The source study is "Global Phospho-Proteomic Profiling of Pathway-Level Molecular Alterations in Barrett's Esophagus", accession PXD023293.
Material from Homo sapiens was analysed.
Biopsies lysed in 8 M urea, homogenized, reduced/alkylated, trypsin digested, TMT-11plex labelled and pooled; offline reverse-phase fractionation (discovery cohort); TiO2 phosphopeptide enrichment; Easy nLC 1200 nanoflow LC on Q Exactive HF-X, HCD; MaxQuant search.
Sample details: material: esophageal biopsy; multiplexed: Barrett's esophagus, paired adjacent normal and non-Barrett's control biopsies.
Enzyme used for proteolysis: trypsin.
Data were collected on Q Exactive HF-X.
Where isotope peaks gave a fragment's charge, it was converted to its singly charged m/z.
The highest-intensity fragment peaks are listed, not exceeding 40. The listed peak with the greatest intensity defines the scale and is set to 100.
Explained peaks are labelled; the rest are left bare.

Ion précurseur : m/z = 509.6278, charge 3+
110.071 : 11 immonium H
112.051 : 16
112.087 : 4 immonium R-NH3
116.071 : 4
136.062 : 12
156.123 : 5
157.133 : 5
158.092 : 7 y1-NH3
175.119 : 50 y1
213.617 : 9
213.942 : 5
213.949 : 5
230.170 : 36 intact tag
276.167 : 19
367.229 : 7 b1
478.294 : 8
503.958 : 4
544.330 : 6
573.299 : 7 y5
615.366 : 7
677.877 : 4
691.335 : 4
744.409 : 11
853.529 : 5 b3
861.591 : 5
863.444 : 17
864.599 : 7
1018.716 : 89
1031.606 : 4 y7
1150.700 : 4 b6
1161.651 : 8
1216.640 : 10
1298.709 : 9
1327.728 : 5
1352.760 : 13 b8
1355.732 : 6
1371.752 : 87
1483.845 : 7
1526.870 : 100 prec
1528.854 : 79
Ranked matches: {"(tmt)-HEK(tmt)TPVSDR": "99%"}
Modified residues: a TMT 6/10/11-plex tag on the N-terminus and a TMT 6/10/11-plex tag on K3; Calculated monoisotopic mass: 1525.8618 Da; Protein match: Albumin (ALB, P02768); Position in protein: 488-496; Protein's organism: Homo sapiens